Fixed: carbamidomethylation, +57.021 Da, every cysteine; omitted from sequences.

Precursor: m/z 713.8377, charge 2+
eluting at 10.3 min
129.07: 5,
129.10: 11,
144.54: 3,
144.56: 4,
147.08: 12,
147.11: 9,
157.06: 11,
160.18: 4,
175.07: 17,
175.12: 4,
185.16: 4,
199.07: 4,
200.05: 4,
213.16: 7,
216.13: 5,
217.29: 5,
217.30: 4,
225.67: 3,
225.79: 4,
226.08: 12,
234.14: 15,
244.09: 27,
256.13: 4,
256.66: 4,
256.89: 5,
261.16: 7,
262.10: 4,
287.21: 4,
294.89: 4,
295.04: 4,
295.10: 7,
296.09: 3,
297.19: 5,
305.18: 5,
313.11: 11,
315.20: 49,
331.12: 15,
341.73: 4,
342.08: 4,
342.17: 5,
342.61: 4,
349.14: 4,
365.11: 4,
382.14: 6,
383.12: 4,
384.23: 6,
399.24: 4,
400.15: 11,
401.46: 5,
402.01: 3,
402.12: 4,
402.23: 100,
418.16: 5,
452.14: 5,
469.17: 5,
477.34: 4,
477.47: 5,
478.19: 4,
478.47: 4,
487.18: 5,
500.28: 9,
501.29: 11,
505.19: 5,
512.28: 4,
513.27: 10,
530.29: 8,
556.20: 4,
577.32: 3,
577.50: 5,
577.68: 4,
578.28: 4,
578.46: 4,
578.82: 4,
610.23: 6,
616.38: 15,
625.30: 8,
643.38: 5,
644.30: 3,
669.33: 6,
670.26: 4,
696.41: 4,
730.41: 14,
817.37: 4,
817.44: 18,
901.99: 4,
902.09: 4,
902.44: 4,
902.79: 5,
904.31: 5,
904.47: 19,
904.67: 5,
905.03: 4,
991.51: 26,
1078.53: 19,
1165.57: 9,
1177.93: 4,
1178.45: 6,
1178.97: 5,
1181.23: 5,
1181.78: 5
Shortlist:
  SSSSSSSSSIQPASK, 0.99
Share of listed intensity explained: 49%; Backbone bonds with an ion: 13 of 14; From protein: Elongator complex protein 5 (A0A0F7SKP5); Protein positions: 203-217; Organism: Phaffia rhodozyma; Order not fixed by the main ion series: none
Assigned peaks: y1+ at 147.11; y2+ at 234.14; y3+ at 305.18; y4+ at 402.23; y5+ at 530.29; y6+ at 643.38; y7+ at 730.41; y8+ at 817.44; y9+ at 904.47; y10+ at 991.51; y11+ at 1078.53; y12+ at 1165.57; b2+ at 175.07; b3+ at 262.10; b4+ at 349.14; b7+ at 610.23; y1-H2O+ at 129.10; y2-H2O+ at 216.13; y4-H2O+ at 384.23; y5-H2O+ at 512.28; y5-NH3+ at 513.27; b2-H2O+ at 157.06; b3-H2O+ at 244.09; b4-H2O+ at 331.12; b5-H2O+ at 418.16; b6-H2O+ at 505.19; a2+ at 147.08; int. PAS at 256.13

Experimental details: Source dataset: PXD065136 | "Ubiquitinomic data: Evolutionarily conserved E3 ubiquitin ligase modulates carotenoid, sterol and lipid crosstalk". This sample is of Phaffia rhodozyma origin. Sample details: strain: CBS 6938; material: cells; time: 12 h culture; extract: K-ε-GG ubiquitin remnant peptide enrichment. Digestion of the proteins employed trypsin. Measured on Q Exactive HF-X (HCD).